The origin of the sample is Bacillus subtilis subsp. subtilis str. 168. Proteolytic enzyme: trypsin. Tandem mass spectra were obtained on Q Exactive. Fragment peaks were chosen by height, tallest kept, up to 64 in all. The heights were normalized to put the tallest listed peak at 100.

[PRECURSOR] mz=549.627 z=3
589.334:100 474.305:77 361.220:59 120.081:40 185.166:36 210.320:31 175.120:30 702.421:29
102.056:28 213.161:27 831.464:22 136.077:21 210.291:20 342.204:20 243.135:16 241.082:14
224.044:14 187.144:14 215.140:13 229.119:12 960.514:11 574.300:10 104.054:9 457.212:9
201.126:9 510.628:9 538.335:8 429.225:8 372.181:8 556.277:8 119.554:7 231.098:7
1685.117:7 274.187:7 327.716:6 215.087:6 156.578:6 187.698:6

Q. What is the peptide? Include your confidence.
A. VLEMTIEELDLSVR
Match confidence: 0.99
Lower-ranked matches: none

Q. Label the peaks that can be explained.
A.
- immonium E, 102.056
- immonium M, 104.054
- y1, 175.120
- a2, 185.166
- internal-TI-CO, 187.144
- internal-LS, 201.126
- b2, 213.161
- internal-TI, 215.140
- internal-LD, 229.119
- internal-LE, 243.135
- y2, 274.187
- b3, 342.204
- y3, 361.220
- internal-IEE, 372.181
- y4, 474.305
- b5-H2O, 556.277
- b5, 574.300
- y5, 589.334
- y6, 702.421
- y7, 831.464
- y8, 960.514

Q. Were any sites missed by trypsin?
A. Missed cleavages: none.

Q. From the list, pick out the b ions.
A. b2, b3 and b5.

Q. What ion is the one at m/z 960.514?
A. m/z 960.514 is labelled y8, which refers to the last 8 residues (EELDLSVR), charge 1+.

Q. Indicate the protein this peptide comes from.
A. DNA-directed RNA polymerase subunit alpha (rpoA, P20429), residues 248 to 261.